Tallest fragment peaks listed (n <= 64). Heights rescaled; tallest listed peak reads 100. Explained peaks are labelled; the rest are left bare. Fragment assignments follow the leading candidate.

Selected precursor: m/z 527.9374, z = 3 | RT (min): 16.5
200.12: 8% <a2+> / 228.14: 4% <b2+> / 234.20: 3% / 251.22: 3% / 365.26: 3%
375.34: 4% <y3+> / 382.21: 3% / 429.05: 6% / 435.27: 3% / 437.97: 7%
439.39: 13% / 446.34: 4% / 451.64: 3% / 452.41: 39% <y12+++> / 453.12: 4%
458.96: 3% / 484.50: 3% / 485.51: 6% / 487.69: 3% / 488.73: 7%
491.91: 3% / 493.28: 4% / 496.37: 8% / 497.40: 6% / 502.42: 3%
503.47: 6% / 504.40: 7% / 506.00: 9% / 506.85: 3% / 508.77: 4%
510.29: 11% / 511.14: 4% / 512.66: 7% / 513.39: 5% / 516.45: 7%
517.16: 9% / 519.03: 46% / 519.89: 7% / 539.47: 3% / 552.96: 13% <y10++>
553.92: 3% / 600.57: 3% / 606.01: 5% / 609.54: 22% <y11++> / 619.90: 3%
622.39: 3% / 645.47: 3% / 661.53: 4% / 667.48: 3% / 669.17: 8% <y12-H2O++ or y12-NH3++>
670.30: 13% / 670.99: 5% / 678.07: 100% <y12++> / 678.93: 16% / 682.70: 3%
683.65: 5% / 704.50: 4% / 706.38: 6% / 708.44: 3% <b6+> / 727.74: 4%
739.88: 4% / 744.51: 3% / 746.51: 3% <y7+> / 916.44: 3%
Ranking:
* (+57.02)-AVHLTEQGADKAER (prob. 0.70)
* AVH(+57.02)LTEQGADKAER (prob. 0.10)
Positional isomers that this scan does not fully resolve.

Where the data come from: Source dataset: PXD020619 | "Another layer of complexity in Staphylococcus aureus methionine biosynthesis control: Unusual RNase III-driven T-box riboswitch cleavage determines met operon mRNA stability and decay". The specimen is from Staphylococcus aureus subsp. aureus str. Newman. Conditions of this sample: strain: Newman; material: cells; medium: chemically defined medium without methionine; treatment: methionine addition after methionine deprivation; dose: 10 mM methionine; time: 240 min after methionine addition; method: Orbitrap Elite, label-free. Enzyme used for proteolysis: trypsin. Precursors were fragmented using CID. Fragment m/z values are accurate only to about 0.5.